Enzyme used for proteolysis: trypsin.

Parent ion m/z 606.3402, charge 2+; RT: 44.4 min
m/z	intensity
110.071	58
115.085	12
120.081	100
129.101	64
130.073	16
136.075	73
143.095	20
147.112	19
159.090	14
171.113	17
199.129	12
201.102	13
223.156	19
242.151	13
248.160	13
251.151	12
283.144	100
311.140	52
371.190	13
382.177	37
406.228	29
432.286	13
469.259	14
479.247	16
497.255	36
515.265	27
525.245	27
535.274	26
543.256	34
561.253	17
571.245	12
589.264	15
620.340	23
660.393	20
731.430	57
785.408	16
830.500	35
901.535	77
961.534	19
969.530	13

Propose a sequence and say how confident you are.
FYAVAVEALTK 99%

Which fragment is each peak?
147.112 -> y1, 248.160 -> y2, 432.286 -> y4, 660.393 -> y6, 731.430 -> y7, 830.500 -> y8, 901.535 -> y9, 311.140 -> b2, 382.177 -> b3, 129.101 -> y1-H2O, 283.144 -> a2, 171.113 -> internal AV, 242.151 -> internal AVA, 371.190 -> internal AVEA, 120.081 -> immonium F, 136.075 -> immonium Y

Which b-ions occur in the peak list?
b2 and b3.

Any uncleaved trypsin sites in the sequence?
No site was missed.